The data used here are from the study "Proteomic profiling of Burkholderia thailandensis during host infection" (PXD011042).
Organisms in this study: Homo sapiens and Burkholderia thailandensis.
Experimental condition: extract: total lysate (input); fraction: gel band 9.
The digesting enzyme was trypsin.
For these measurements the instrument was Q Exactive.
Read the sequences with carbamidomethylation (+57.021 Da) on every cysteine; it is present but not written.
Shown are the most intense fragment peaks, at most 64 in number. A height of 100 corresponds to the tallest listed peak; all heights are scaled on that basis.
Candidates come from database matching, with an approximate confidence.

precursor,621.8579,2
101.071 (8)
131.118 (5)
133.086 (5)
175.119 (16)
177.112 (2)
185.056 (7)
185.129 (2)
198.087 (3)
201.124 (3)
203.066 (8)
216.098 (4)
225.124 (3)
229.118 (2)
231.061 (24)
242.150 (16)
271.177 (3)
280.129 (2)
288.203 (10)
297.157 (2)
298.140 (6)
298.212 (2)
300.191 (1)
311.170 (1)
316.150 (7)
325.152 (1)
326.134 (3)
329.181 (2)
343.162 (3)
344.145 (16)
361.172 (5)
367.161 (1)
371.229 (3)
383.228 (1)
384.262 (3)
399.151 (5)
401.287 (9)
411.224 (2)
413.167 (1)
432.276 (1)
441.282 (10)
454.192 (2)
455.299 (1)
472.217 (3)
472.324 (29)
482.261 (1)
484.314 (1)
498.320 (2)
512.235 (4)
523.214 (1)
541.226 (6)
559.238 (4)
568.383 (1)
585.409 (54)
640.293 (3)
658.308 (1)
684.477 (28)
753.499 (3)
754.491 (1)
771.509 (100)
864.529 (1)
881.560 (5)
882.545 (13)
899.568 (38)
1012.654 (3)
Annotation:
  175.119 y1
  288.203 y2
  401.287 y3
  472.324 y4
  585.409 y5
  684.477 y6
  771.509 y7
  899.568 y8
  1012.654 y9
  231.061 b2
  344.145 b3
  559.238 b5
  658.308 b6
  271.177 y2-NH3
  384.262 y3-NH3
  455.299 y4-NH3
  568.383 y5-NH3
  753.499 y7-H2O
  881.560 y8-H2O
  882.545 y8-NH3
  441.282 y8-H2O++
  498.320 y9-NH3++
  326.134 b3-H2O
  454.192 b4-H2O
  541.226 b5-H2O
  640.293 b6-H2O
  203.066 a2
  316.150 a3
  185.129 internal IA
  198.087 internal QS-H2O
  201.124 internal DL-CO
  216.098 internal QS
  229.118 internal DL
  242.150 internal LQ
  298.212 internal IAL
  300.191 internal SVI
  311.170 internal LQS-H2O
  329.181 internal LQS
  371.229 internal SVIA
  101.071 immonium Q
Possible identities:
* DDLQSVIALLR: 99%
Chemical formula: C54H95N15O18
Monoisotopic mass: 1241.6980 Da
Precursor mass error: +2.6 ppm
Matched intensity: 87%
Backbone bonds with an ion: 9 of 10
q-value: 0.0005
Species: Burkholderia thailandensis
Neutral mass: 1241.701 Da